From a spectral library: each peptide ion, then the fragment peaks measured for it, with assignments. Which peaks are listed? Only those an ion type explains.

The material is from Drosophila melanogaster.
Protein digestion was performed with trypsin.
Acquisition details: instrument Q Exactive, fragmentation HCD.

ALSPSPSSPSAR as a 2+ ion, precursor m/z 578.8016
157.10=42 "int. SP-CO"
157.13=44 "a2"
167.08=10 "int. SP-H2O"
175.12=16 "y1"
185.09=56 "int. SP"
185.13=55 "b2"
254.11=10 "int. SPS-H2O"
272.13=9 "int. SPS"
272.16=7 "b3"
351.18=66 "y7 2+"
385.69=8 "y8-H2O 2+"
394.70=7 "y8 2+"
430.24=20 "y4"
443.23=21 "y9 2+"
477.74=18 "y10-H2O 2+"
486.74=6 "y10 2+"
517.27=9 "y5"
604.31=26 "y6"
701.36=100 "y7"
788.39=31 "y8"
885.44=56 "y9"
972.47=23 "y10"
Estimated probability: 0.99

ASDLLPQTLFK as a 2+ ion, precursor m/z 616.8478
101.07=11 "immonium Q"
120.08=100 "immonium F"
129.10=26 "y1-H2O"
130.09=11 "y1-NH3"
131.08=10 "a2"
141.07=9 "b2-H2O"
147.11=16 "y1"
159.08=10 "b2"
256.09=25 "b3-H2O"
274.10=43 "b3"
294.18=8 "y2"
309.16=8 "int. PQT-H2O"
316.15=8 "int. SDL"
327.17=18 "int. PQT"
359.19=13 "a4"
387.19=14 "b4"
508.31=8 "y4"
733.42=62 "y6"
846.51=8 "y7"
Estimated probability: 0.99

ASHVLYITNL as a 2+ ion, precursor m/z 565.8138
110.07=62 "immonium H"
131.08=10 "a2"
132.10=15 "y1"
136.08=100 "immonium Y"
159.08=15 "b2"
228.13=8 "y2-H2O"
229.12=26 "y2-NH3"
246.14=17 "y2"
278.12=11 "b3-H2O"
296.13=42 "b3"
330.17=8 "y3-NH3"
367.21=10 "a4"
395.20=47 "b4"
508.29=47 "b5"
643.36=11 "a6"
653.34=8 "b6-H2O"
671.35=50 "b6"
784.44=10 "b7"
Estimated probability: 0.99

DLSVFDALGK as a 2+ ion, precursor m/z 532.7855
120.08=21 "immonium F"
129.10=15 "y1-H2O"
130.09=4 "y1-NH3"
147.11=7 "y1"
186.12=4 "y2-H2O"
187.11=8 "y2-NH3"
201.12=100 "a2"
204.13=14 "y2"
229.12=19 "b2"
263.10=6 "int. FD"
298.14=15 "b3-H2O"
316.15=5 "b3"
317.22=12 "y3"
334.14=13 "int. FDA"
362.17=3 "int. VFD"
388.25=12 "y4"
397.21=2 "b4-H2O"
433.21=3 "int. VFDA"
447.22=2 "int. FDAL"
449.20=2 "int. SVFD"
503.28=7 "y5"
632.33=1 "y6-H2O"
650.35=19 "y6"
749.42=5 "y7"
818.44=1 "y8-H2O"
836.45=19 "y8"
Estimated probability: 0.99

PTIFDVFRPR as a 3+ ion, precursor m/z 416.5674
112.09=10 "immonium R-NH3"
120.08=100 "immonium F"
171.11=44 "a2"
175.12=35 "y1"
181.10=14 "b2-H2O"
199.11=23 "b2"
272.17=24 "y2"
337.71=91 "y5 2+"
395.22=9 "y6 2+"
468.75=68 "y7 2+"
525.30=67 "y8 2+"
558.31=23 "y4-NH3"
575.34=9 "y4"
575.82=98 "y9 2+"
657.38=13 "y5-NH3"
673.35=9 "b6"
772.40=23 "y6-NH3"
789.43=16 "y6"
919.47=33 "y7-NH3"
936.50=22 "y7"
Estimated probability: 0.99

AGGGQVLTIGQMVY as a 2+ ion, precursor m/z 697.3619
101.07=33 "a2"
104.05=100 "immonium M"
129.07=17 "b2"
136.08=96 "immonium Y"
182.08=62 "y1"
185.16=28 "int. VL-CO"
186.09=74 "b3"
187.14=27 "int. LT-CO"
197.13=15 "int. LT-H2O"
203.12=29 "int. MV-CO"
213.16=22 "int. VL"
215.14=25 "int. LT"
231.11=24 "int. MV"
243.11=21 "b4"
281.15=31 "y2"
299.17=24 "int. IGQ"
300.13=12 "int. GGGQ"
317.13=34 "int. GQM"
354.14=12 "b5-NH3"
371.17=36 "b5"
416.20=10 "int. GQMV"
453.21=26 "b6-NH3"
470.23=34 "b6"
555.33=15 "a7"
566.30=18 "b7-NH3"
583.32=33 "b7"
666.35=43 "b8-H2O"
684.37=22 "b8"
779.44=34 "b9-H2O"
797.45=18 "b9"
854.48=13 "b10"
964.52=13 "b11-H2O"
982.53=24 "b11"
Estimated probability: 0.99